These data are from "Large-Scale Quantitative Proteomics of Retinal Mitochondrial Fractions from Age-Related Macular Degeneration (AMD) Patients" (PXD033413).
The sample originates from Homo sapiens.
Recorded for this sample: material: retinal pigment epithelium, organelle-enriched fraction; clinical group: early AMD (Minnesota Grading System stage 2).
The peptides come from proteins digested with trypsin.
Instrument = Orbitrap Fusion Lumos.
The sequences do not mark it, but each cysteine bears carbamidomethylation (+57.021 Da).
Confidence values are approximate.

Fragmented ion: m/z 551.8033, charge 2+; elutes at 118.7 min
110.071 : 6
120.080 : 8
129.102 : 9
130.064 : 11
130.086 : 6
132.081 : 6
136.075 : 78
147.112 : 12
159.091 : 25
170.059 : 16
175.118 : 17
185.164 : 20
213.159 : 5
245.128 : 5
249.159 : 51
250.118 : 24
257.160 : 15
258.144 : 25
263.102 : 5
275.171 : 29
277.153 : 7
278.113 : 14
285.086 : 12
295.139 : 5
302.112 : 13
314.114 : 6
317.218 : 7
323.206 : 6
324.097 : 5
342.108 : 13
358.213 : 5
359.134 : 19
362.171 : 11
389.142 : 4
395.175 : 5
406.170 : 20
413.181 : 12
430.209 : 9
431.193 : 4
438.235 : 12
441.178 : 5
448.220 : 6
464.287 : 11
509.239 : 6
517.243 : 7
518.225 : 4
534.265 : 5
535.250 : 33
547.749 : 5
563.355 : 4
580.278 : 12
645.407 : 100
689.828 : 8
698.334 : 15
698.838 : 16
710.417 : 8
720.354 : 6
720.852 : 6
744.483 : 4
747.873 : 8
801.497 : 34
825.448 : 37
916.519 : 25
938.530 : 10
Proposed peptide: WDGVPFILR, very strong, 99%
PTMs: none
Monoisotopic mass: 1101.5971 Da
Mass error: -4.6 ppm
Intensity explained: 27%
Bonds covered: 5 of 8
Source protein: Glucose-6-phosphate 1-dehydrogenase (G6PD, P11413)
Protein positions: 349-357
Taxon: Homo sapiens
Residues the ladder does not order: P5-L8
Labelled peaks: 645.41 (y5), 801.50 (y7), 916.52 (y8), 159.09 (imm(W)), 359.13 (b3), 175.12 (y1), 302.11 (b2), 120.08 (imm(F)), 323.21 (y5^2), 358.21 (int PFI)
Probably co-isolated: YLDFVFAVK (2+), giving 147.11 (y1), 277.15 (b2), 317.22 (y3), 464.29 (y4), 563.36 (y5), 710.42 (y6), 825.45 (y7), 938.53 (y8)